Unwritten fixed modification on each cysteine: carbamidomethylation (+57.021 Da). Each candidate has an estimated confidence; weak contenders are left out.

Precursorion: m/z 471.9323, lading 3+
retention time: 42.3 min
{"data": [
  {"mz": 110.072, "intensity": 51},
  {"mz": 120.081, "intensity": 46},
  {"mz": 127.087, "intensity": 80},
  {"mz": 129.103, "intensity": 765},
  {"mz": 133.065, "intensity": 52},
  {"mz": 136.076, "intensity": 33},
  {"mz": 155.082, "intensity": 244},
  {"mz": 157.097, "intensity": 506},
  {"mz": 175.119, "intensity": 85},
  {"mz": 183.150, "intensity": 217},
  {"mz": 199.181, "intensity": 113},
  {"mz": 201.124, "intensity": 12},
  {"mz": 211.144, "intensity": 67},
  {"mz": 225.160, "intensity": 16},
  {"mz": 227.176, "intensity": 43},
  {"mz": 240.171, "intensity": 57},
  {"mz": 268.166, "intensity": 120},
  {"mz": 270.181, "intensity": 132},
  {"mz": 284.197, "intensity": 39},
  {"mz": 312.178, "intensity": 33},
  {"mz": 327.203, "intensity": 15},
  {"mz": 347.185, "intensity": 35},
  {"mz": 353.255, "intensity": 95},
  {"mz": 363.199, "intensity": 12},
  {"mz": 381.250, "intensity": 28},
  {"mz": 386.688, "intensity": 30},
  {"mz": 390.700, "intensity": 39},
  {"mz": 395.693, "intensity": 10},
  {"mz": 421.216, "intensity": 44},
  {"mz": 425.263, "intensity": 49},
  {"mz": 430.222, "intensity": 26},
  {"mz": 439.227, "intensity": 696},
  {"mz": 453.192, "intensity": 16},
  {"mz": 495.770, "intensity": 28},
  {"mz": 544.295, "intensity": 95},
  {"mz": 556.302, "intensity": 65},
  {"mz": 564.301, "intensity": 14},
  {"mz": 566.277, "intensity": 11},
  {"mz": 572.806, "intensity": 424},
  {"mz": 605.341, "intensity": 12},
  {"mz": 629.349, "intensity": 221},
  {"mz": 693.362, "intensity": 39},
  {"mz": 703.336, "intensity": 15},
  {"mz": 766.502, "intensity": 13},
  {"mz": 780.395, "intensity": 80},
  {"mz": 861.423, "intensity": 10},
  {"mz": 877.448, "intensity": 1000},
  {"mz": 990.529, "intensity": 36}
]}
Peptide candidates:
1. [Carbamyl]-ILGPIPSHMIHR (99%)
Formula: C63H104N20O15S; Calculated monoisotopic mass: 1412.7711 Da; Mass error: +2.8 ppm; Share of listed intensity explained: 89%; Source protein: Dual specificity protein kinase CLK3 (CLK3, P49761); Residues: 389-400; Organism: Homo sapiens; Precursor neutral mass: 1412.775 Da
Fragment matches:
mz,ion
110.072,imm. H
127.087,internal GP-CO
129.103,a1
155.082,internal GP
157.097,b1
175.119,y1
183.150,internal PI-CO
211.144,internal PI
268.166,internal LGP
270.181,b2
312.178,y2
327.203,b3
347.185,y5^2
363.199,y9^3
381.250,internal LGPI
390.700,y6^2
425.263,y3
430.222,y7-H2O^2
439.227,y7^2
453.192,internal PSHM
495.770,y8^2
544.295,y9^2
556.302,y4
566.277,internal PSHMI
572.806,y10^2
629.349,y11^2
693.362,y5
703.336,internal PSHMIH
780.395,y6
877.448,y7
990.529,y8

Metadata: The sample originates from Homo sapiens. Conditions of this sample: strain: U2OS; material: cells; method: Q Exactive HF; fraction: F6. Enzyme used for proteolysis: trypsin. Peptides were fragmented with HCD.